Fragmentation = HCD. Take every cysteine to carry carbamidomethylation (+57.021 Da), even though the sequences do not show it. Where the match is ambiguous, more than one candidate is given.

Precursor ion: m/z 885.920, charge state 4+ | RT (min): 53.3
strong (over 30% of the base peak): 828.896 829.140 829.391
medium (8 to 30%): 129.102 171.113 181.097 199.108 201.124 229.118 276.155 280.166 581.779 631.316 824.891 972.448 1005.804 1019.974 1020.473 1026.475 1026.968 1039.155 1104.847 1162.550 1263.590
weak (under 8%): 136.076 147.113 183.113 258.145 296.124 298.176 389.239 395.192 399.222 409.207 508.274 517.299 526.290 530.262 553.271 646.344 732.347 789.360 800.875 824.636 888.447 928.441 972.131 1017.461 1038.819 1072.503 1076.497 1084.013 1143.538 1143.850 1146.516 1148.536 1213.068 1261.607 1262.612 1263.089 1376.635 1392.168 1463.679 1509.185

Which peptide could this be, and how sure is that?
IDPTVTMMQVEEKPDVTYSDVGGCKEQ(+0.98)IEKL, 90%

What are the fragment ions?
y29++++ iso2 (829.391), y29++++ iso1 (829.140), y29++++ (828.896), b2 (229.118), y10 (1162.550), y27+++ iso1 (1039.155), y18++ iso1 (1020.473), a2 (201.124), y26+++ (1005.804), y18++ (1019.974), y29+++ (1104.847), y11++ (631.316), y10++ (581.779), y27+++ (1038.819), y22++ (1262.612), immonium Y (136.076), a3 (298.176), b5-H2O (508.274), y28+++ (1072.503), y24+++ (928.441), int. PTVT (399.222), b5 (526.290), b9 (1017.461), y25+++ (972.131), y9++ (553.271), b4-H2O (409.207), y13 (1463.679), y13++ (732.347), y21++ (1213.068), y24++ (1392.168), y19++ (1084.013), y20++ (1148.536), y3 (389.239), int. PTVTM (530.262), y12 (1376.635)